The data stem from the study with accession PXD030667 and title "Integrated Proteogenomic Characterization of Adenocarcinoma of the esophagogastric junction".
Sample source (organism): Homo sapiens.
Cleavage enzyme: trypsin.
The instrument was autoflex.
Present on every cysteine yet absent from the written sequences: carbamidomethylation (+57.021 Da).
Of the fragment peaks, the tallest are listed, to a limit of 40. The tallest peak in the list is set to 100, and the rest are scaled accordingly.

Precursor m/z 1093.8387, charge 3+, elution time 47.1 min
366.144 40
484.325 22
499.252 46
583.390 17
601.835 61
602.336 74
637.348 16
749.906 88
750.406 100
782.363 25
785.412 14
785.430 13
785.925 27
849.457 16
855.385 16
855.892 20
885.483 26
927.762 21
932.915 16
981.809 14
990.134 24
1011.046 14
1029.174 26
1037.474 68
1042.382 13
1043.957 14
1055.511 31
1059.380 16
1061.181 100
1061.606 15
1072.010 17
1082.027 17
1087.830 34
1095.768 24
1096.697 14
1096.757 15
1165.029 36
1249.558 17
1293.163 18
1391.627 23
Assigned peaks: y4 = 484.33, b6 = 499.25, y5 = 583.39, y11^2 = 601.84, y11^2+i = 602.34, y12^2 = 637.35, y14^2 = 749.91, y14^2+i = 750.41, b9 = 782.36, y15^2 = 785.43, y16^2 = 849.46, parent-H3PO4^3 = 1061.18, y20-H2O^2 = 1072.01, parent-H2O^3 = 1087.83
Top hit: VASGPSPGEGIS[Phospho]PQS[Phospho]AQAPQAPGDNHVVPVLR
Probability correct: 0.45
Also possible: VASGPS[Phospho]PGEGIS[Phospho]PQSAQAPQAPGDNHVVPVLR (confidence 0.25); VAS[Phospho]GPSPGEGIS[Phospho]PQSAQAPQAPGDNHVVPVLR (confidence 0.05); something unlisted (confidence 0.25)
Too few site-determining ions to place the modification firmly.
Observed mass: 3278.494 Da